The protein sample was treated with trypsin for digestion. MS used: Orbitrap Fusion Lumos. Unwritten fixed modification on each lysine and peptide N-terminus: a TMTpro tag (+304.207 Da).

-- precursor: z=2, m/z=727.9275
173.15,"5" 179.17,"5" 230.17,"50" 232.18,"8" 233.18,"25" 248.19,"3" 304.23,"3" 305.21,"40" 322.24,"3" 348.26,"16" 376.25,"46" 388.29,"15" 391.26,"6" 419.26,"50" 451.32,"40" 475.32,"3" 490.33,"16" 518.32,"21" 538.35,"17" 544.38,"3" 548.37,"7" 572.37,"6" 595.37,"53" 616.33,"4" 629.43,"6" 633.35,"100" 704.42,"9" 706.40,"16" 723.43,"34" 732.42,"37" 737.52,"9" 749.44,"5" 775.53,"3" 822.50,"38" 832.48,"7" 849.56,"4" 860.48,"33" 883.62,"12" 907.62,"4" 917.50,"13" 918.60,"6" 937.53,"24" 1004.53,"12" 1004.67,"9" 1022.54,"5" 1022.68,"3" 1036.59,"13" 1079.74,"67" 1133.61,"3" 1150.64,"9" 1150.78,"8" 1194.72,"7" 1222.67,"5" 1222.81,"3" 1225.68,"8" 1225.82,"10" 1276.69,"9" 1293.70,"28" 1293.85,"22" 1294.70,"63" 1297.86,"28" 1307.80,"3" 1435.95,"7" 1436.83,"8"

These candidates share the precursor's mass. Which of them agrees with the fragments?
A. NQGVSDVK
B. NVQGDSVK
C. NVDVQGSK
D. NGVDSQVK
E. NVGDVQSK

Candidate C, NVDVQGSK. In terms of matched b and y ions, the counts are 4 for A, 6 for B, 14 for C, 4 for D and 8 for E.

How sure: 99%
Peak assignments:
633.35	b(3)
595.37	y(3)
419.26	b(1)
305.21	intact tag
451.32	y(1)
822.50	y(5)
732.42	b(4)
723.43	y(4)
860.48	b(5)
937.53	y(6)
518.32	b(2)
538.35	y(2)
706.40	y(4)-NH3
490.33	a(2)
917.50	b(6)
1036.59	y(7)
1004.53	b(7)
704.42	a(4)
832.48	a(5)
391.26	a(1)
616.33	b(3)-NH3